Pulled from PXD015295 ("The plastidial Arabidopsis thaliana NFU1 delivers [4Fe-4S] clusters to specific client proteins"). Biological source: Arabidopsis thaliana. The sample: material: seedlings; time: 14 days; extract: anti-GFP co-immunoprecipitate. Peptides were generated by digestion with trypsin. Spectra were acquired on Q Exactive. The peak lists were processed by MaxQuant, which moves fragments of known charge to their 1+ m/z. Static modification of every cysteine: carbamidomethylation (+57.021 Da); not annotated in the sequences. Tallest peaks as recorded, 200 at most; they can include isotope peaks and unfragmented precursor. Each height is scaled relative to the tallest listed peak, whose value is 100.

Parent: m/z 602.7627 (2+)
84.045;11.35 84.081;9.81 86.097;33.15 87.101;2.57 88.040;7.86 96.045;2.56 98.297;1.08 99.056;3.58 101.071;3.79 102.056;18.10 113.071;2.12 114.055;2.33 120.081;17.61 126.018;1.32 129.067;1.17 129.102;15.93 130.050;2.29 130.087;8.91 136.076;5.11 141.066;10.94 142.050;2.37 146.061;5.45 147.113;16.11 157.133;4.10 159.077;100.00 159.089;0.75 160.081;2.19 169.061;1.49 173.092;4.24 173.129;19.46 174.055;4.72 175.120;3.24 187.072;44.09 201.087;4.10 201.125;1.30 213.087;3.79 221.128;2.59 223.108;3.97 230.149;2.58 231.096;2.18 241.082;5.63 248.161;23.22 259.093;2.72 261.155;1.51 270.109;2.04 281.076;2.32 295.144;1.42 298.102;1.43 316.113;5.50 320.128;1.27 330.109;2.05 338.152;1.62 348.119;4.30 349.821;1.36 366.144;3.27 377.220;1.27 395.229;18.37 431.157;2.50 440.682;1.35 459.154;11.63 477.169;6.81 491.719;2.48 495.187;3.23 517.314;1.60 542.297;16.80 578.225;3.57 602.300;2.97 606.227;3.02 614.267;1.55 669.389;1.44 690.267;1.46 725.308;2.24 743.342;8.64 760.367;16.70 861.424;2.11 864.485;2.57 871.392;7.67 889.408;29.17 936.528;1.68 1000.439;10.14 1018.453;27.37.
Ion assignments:
- immonium E-H2O, 84.045
- a1, 102.056
- a2, 159.077
- a2 isotope, 160.081
- b2-H2O, 169.061
- y1, 175.120
- b2, 187.072
- int. EE-CO, 231.096
- int. EE-H2O, 241.082
- int. EE, 259.093
- b3-H2O, 298.102
- b3, 316.113
- y7-NH3, 743.342
- y7, 760.367
- y8-H2O, 871.392
- y8, 889.408
- y9-H2O, 1000.439
- y9, 1018.453
Likeliest peptide: EGEEGGGEERR (90%)
Elemental formula: C45H73N17O22 | Bonds covered: 4 of 10 | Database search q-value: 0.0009 | Precursor neutral mass: 1203.511 Da | Order not fixed by the main ion series: E1-G2, G5-R10